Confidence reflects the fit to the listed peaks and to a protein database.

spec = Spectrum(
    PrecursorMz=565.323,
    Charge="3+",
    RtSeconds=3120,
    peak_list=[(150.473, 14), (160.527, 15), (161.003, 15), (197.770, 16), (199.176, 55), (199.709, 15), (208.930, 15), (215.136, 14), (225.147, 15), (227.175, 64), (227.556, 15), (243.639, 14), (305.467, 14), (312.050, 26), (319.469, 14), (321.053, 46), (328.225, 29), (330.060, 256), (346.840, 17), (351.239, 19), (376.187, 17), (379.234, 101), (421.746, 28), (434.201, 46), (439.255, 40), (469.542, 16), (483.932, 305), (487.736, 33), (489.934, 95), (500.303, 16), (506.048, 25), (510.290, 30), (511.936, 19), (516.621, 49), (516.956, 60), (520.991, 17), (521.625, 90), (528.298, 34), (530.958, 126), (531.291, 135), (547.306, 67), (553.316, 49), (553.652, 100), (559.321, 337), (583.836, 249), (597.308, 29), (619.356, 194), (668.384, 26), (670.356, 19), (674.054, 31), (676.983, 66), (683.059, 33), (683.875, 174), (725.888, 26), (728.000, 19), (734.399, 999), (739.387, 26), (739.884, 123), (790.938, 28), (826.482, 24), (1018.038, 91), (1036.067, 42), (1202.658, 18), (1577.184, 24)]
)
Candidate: LLTEAPLNPKANREK (90%)
Elemental formula: C74H128N22O23 | Explained intensity: 49% | Cleavages seen: 6 of 14 | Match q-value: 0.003
What each peak is:
- y(7)++, 421.75
- y(10)++, 583.84
- y(11)++, 619.36
- y(12)++, 683.88
- y(13)++, 734.40
- y(13)+++, 489.93
- y(14)++, 790.94
- b(2), 227.18
- b(3), 328.23
- b(5), 528.30
- y(13)-NH3++, 725.89
- b(4)-H2O, 439.26
- b(5)-H2O, 510.29
- prec-H2O+++, 559.32

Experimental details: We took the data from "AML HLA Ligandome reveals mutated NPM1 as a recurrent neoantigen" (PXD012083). The biological material was derived from Homo sapiens. Experimental condition: material: peripheral blood mononuclear cells; clinical group: acute myeloid leukemia; extract: HLA-bound peptides (immunoprecipitation). No protease was added before measurement. Method used for fragmentation: CID.